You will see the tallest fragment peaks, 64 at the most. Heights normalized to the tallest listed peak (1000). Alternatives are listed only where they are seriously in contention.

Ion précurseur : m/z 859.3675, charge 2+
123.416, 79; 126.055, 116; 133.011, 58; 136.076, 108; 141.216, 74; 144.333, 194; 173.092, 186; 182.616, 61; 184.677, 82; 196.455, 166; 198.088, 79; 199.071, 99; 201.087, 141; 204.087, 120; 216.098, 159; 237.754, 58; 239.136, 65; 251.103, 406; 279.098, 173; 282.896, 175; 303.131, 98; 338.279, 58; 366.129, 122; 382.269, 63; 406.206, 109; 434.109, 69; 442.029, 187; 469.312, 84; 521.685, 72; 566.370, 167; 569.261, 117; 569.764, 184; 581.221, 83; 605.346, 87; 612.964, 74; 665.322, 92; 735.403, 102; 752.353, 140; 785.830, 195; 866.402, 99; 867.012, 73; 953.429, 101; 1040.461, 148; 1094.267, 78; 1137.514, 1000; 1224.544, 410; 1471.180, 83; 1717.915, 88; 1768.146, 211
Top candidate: DYSQSPSSNSGTTSGSR - confident
Mods: none
Chemical formula: C66H104N22O32
Calculated mass: 1716.7187 Da
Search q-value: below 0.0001
Source protein: Vasodilator stimulated phosphoprotein a (VASP, A0A671TTK8)
Protein positions: 323-339
Order not shown by the fragments: D1-Y2, G11-T13, S14-R17
Peak annotations: 136.076 -> Y immonium; 198.088 -> SQ-18 internal; 216.098 -> SQ internal; 251.103 -> a2; 279.098 -> b2; 303.131 -> SQS internal; 366.129 -> b3; 406.206 -> y4; 569.261 -> y12^2; 581.221 -> b5; 665.322 -> y7; 752.353 -> y8; 866.402 -> y9; 953.429 -> y10; 1040.461 -> y11; 1137.514 -> y12; 1224.544 -> y13

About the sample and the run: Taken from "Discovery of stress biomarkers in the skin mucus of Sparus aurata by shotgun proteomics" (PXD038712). This sample is of Sparus aurata origin. Sample details: material: skin mucus; treatment: hypoxia. Enzyme used for proteolysis: trypsin. The mass spectrometer was Q Exactive.